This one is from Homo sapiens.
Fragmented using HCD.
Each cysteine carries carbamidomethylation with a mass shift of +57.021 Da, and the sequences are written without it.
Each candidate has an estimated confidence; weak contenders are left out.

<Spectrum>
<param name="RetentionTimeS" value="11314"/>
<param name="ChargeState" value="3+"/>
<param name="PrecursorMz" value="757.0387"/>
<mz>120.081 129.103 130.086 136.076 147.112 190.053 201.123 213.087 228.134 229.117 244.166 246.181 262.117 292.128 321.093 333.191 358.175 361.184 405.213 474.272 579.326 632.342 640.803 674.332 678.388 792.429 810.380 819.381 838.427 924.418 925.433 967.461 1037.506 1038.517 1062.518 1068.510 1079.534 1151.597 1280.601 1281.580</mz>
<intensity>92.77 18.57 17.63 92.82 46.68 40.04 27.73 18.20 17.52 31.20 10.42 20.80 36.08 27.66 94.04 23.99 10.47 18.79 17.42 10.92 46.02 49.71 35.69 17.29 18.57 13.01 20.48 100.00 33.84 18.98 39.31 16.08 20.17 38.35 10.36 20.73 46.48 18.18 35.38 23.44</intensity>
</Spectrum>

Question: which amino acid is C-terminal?
Glutamine (Q).

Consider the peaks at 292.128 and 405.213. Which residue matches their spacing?
Gap of 113.085 observed, consistent with residue mass 113.084 for leucine or isoleucine (L/I).

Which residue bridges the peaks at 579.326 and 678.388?
Peak-to-peak difference 99.062; matches valine (V), residue mass 99.068.

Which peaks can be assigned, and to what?
| m/z | ion |
|---|---|
| 136.076 | immonium Y |
| 213.087 | int. PD |
| 228.134 | int. LN |
| 292.128 | b2 |
| 358.175 | int. PPY |
| 405.213 | b3 |
| 579.326 | y4 |
| 632.342 | b5 |
| 640.803 | y10++ |
| 678.388 | y5 |
| 810.380 | y13-H2O++ |
| 819.381 | y13++ |
| 838.427 | y6 |
| 924.418 | y15-NH3++ |
| 967.461 | y7 |
| 1068.510 | y8 |
| 1280.601 | y10 |

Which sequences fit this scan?
YQLNLPPYPDTECVYRLQ [confident]

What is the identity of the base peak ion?
You are looking at y13++ at m/z 819.381, which corresponds to the last 13 residues (PPYPDTECVYRLQ), charge 2+.

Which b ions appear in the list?
b2, b3 and b5.

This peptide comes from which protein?
NAD(P)H-hydrate epimerase (NAXE, Q8NCW5), residues 271 to 288.

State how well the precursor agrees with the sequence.
theoretical_mz=757.0368; error=+2.5 ppm.